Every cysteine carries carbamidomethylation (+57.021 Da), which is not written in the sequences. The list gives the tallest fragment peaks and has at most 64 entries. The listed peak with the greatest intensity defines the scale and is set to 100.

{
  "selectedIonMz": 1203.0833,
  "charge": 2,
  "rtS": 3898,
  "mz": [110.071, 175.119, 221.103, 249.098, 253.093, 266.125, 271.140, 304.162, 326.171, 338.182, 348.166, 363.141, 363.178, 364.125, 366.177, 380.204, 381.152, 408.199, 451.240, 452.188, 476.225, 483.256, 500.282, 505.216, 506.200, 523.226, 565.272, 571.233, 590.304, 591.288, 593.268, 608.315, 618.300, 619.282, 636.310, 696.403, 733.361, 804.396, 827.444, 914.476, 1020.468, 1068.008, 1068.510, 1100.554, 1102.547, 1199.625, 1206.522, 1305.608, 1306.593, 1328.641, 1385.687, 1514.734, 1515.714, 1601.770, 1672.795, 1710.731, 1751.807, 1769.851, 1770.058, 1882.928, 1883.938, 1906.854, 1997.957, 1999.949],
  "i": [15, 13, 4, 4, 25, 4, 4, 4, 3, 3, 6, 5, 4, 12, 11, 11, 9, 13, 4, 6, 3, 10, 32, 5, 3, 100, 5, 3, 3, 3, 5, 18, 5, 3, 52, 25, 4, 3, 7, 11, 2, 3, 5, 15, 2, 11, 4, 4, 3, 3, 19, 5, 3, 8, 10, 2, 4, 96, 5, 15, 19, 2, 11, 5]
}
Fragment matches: 175.119: y1, 304.162: y2, 500.282: y4, 696.403: y6, 827.444: y7, 914.476: y8, 1100.554: y9, 1199.625: y10, 1385.687: y12, 1514.734: y13, 1601.770: y14, 1672.795: y15, 1769.851: y16, 1882.928: y17, 1997.957: y18, 1068.008: y19^2+, 271.140: b3, 408.199: b4, 523.226: b5, 636.310: b6, 733.361: b7, 804.396: b8, 1020.468: b10, 1305.608: b13, 483.256: y4-NH3, 505.216: b5-H2O, 506.200: b5-NH3, 618.300: b6-H2O, 619.282: b6-NH3, 380.204: a4, 608.315: a6, 253.093: int HD, 266.125: int QH, 326.171: int DLP, 366.177: int HDL, 381.152: int QHD, 452.188: int AQHD, 571.233: int PASEGE, 110.071: imm. H, 1068.510: y19^2+ 13C, 1883.938: y17 13C
Sequence: AAQHDLPASEGEVWSMPVPVER
Probability correct: 0.99
PTMs: none | Elemental formula: C105H161N29O34S | Precursor error: +1.6 ppm | Explained intensity: 87% | Backbone bonds with an ion: 16 of 21 | From protein: Katanin p60 ATPase-containing subunit A1 (KATNA1, O75449) | Location: 85-106 | Taxon: Homo sapiens | Observed mass: 2404.152 Da

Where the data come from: Sample species: Homo sapiens. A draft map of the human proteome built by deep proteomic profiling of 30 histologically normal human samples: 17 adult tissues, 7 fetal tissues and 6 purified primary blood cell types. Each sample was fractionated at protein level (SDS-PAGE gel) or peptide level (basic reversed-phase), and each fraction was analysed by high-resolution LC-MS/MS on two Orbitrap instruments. Conditions of this sample: clinical group: histologically normal; time: adult; material: testis; extract: basic reversed-phase peptide fractionation; method: basic reversed-phase fractionation, LTQ Orbitrap Elite; fraction: 07. Peptides were produced with trypsin as the protease. Fragmentation was carried out by HCD.